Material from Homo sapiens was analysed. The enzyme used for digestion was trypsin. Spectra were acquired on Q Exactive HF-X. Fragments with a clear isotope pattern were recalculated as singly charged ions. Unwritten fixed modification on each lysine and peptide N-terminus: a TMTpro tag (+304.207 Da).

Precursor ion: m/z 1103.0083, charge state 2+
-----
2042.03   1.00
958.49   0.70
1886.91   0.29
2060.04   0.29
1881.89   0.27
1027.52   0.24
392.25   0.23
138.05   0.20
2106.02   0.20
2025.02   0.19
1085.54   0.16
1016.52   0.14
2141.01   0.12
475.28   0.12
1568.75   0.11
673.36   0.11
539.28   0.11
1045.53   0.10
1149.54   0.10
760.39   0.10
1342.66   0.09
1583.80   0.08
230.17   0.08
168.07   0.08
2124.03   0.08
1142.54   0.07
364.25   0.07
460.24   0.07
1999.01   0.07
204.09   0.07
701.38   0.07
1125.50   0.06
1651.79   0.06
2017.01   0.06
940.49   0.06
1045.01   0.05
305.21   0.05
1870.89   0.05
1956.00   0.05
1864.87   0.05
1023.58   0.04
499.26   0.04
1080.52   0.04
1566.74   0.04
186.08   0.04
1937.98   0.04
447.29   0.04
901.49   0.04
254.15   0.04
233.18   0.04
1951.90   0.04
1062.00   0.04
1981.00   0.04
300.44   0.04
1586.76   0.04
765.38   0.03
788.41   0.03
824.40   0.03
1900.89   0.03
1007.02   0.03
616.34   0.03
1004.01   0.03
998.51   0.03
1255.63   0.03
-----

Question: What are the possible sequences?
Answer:
  SM(+15.99)PESLDS(+79.97)PTSGRPGVTS (secure)

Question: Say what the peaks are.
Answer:
ion	m/z
int(PGV)	254.15
intact tag	305.21
a(1)	364.25
b(1)	392.25
y(5)	460.24
b(2)-CH4SO	475.28
int(PTSGR)	499.26
b(2)	539.28
y(6)	616.34
y(7)	673.36
b(4)-CH4SO	701.38
y(8)	760.39
b(4)	765.38
b(5)-CH4SO	788.41
b(13)-H3PO4++	824.40
b(6)-CH4SO	901.49
y(10)-H2O	940.49
y(10)	958.49
b(7)-CH4SO	1016.52
y(11)-H3PO4	1027.52
b(7)	1080.52
y(11)	1125.50
y(12)-H3PO4	1142.54
b(8)-H3PO4	1149.54
y(13)-H3PO4	1255.63
y(14)-H3PO4	1342.66
y(16)-H3PO4	1568.75

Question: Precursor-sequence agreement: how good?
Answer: The m/z calculates to 1103.0069, so the error is +1.3 ppm.

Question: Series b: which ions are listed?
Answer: b1, b2, b4 and b7.